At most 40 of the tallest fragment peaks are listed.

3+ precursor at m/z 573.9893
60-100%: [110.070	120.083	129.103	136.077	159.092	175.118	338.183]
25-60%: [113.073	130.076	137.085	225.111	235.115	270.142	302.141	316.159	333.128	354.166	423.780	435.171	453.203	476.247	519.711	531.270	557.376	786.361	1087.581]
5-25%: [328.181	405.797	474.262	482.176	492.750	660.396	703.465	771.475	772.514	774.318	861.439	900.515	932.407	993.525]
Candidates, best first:
- KAVTPHWEDVLLGVR | 90%
Modified residues: none; Elemental formula: C79H126N22O21; Theoretical neutral mass: 1718.9468 Da; Error: -0.4 ppm; Intensity explained: 22%; From protein: DUF3071 domain-containing protein (Cgl0827, Q8NS52)
Fragment annotation: Imm-H = 110.07 | Imm-W = 159.09 | y1 = 175.12 | y5 = 557.38 | y7 = 771.48 | y8 = 900.52

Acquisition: Organism(s): Corynebacterium glutamicum ATCC 13032. The study examines how the soil bacterium Corynebacterium glutamicum adjusts its proteome to iron limitation during growth in glucose minimal medium. Wild-type cells were grown with regular (36 µM) or low (1 µM) iron in biological triplicates, with technical replicates, and harvested in late exponential phase. They were analysed by shotgun nanoLC-MS/MS and SWATH-MS quantification. Sample details: strain: ATCC 13032; genotype: wild type; material: cells; medium: glucose minimal medium; time: late exponential phase; treatment: regular iron; dose: 36 µM iron. Proteins were cut into peptides with trypsin. The spectra were recorded on TripleTOF 6600.